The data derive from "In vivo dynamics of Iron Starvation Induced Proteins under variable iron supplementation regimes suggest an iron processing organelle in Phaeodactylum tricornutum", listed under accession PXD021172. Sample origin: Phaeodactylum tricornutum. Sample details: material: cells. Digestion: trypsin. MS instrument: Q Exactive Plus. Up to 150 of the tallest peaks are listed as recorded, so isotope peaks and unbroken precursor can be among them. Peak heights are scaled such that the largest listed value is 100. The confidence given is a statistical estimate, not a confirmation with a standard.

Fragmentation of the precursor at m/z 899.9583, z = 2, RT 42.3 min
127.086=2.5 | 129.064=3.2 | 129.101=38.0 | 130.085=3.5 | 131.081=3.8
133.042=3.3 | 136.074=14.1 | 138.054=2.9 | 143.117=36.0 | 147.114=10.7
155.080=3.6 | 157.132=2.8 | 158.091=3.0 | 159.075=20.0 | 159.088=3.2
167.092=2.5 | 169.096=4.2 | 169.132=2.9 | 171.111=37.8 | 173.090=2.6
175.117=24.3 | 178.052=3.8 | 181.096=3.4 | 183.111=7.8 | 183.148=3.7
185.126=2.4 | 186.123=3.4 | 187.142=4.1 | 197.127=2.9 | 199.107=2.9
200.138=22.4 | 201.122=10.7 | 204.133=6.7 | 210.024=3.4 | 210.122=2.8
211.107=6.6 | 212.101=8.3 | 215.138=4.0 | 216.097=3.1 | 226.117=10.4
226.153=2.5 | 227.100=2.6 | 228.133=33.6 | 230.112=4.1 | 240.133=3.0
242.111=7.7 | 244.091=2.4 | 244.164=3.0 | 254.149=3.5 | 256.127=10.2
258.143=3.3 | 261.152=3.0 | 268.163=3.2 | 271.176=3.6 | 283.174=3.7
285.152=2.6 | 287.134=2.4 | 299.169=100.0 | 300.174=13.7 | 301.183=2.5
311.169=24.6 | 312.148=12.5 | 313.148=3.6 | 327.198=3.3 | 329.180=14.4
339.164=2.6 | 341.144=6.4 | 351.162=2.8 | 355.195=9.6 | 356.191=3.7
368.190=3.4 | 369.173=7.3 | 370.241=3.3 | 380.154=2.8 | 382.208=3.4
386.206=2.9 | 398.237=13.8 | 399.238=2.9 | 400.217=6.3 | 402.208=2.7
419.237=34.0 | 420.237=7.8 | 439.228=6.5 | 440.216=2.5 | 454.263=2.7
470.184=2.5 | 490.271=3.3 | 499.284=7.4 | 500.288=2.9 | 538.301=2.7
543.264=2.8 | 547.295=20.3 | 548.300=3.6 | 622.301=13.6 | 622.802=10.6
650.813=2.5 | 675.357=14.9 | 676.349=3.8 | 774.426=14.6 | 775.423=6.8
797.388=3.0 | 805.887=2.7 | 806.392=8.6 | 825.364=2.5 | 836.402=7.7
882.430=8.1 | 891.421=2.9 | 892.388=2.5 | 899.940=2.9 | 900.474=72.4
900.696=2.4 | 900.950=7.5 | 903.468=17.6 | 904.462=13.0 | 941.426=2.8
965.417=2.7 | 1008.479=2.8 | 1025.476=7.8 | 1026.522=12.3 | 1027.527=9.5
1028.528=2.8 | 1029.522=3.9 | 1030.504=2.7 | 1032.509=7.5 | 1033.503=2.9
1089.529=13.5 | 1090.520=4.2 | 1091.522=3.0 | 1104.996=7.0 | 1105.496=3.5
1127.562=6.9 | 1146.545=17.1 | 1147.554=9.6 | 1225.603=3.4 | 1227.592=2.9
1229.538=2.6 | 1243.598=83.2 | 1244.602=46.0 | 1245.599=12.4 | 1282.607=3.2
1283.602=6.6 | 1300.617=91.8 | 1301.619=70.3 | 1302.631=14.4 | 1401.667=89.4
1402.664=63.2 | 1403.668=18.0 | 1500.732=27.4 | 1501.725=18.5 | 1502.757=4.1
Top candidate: AVQVTGPGGEEVQGAPFR
Est. probability: 99%
Mass error: +0.6 ppm
Matched intensity: 74%
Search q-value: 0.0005
Organism: Phaeodactylum tricornutum
Precursor neutral mass: 1797.902 Da
Assignments:
ion	m/z
y1	175.117
y3	419.237
y4	490.271
y5	547.295
y6	675.357
y7	774.426
y8	903.468
y9	1032.509
y10	1089.529
y11	1146.545
y12	1243.598
y12++	622.301
y13	1300.617
y13++	650.813
y14	1401.667
y15	1500.732
b2	171.111
b3	299.169
b4	398.237
b5	499.284
b11	1025.476
y1-NH3	158.091
y3-NH3	402.208
y13-H2O	1282.607
y13-NH3	1283.602
y16-H2O++	805.887
y16-NH3++	806.392
a2	143.117
a3	271.176
a4	370.241
internal GP-CO	127.086
internal GA	129.064
internal TG-CO	131.081
internal GP	155.080
internal TG	159.075
internal AP	169.096
internal VT-H2O	183.111
internal VQ-CO	200.138
internal VT	201.122
internal GPG	212.101
internal GAP	226.117
internal VQ	228.133
internal VTG-H2O	240.133
internal GGE	244.091
internal TGP	256.127
internal VTG	258.143
internal VQG	285.152
internal QVT-H2O	311.169
internal TGPG	313.148
internal VQV	327.198
internal QVT	329.180
internal PGGE	341.144
internal VTGP	355.195
internal VQGA	356.191
internal PGGEE	470.184
b3 M+1	300.174
b4 M+1	399.238
y3 M+1	420.237
b5 M+1	500.288
y5 M+1	548.300
y12++ M+1	622.802
y7 M+1	775.423
y9 M+1	1033.503
y11 M+1	1147.554
y12 M+1	1244.602
y12 M+2	1245.599
y13 M+1	1301.619
y13 M+2	1302.631
y14 M+1	1402.664
y14 M+2	1403.668
y15 M+1	1501.725